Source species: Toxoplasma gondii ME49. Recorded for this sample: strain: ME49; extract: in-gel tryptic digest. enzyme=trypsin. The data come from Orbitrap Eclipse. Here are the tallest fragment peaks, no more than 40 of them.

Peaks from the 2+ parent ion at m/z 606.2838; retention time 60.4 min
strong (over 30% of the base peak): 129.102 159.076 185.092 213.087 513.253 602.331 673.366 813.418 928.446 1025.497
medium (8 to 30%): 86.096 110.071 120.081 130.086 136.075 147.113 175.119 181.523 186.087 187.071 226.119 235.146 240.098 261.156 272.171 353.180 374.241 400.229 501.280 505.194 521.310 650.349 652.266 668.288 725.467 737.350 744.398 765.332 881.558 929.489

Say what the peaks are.
y1 +K (147.113), y2 +N (261.156), y3 +L (374.241), y4 +F (521.310), y5 +E (650.349), y6 +Y (813.418), y7 +D (928.446), y8 +P (1025.497), y8^2 (513.253), b2 +DA (187.071), y1-18 (129.102), y1-17 (130.086), a2 (159.076), int. PD-28 (185.092), int. PD (213.087), int. PDYE (505.194), int. PDYEF (652.266), immonium L/I (86.096), immonium F (120.081), immonium Y (136.075)

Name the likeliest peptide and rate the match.
DAPDYEFLNK
How sure: 99%
Looks chimeric with: EQMGQSLLGQAATTPAGR, charge 3, m/z 605.98; its peaks: y1 (175.119), y4 (400.229), y5 (501.280), y6 (602.331), y7 (673.366), y8 (744.398), y10 (929.489)